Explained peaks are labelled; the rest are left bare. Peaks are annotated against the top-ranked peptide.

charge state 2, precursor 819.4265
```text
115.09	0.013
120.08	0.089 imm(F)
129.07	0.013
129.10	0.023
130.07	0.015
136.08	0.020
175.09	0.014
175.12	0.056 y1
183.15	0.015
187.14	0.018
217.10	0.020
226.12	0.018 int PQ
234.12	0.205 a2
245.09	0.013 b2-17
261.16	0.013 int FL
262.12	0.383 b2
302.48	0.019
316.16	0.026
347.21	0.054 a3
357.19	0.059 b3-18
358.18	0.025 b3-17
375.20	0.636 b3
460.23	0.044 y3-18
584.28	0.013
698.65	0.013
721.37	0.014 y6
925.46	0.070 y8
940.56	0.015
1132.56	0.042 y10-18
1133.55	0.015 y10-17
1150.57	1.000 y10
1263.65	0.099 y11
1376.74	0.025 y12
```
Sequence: NFLIPQGFATAW[Oxidation]TR - 35%

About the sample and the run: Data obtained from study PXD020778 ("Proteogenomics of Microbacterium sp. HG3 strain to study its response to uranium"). The analysed material came from Microbacterium sp. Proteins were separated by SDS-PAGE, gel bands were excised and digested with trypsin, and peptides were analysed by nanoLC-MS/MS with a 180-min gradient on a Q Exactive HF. Experimental condition: strain: HG3. The sample was digested using trypsin. Acquisition instrument: Q Exactive HF.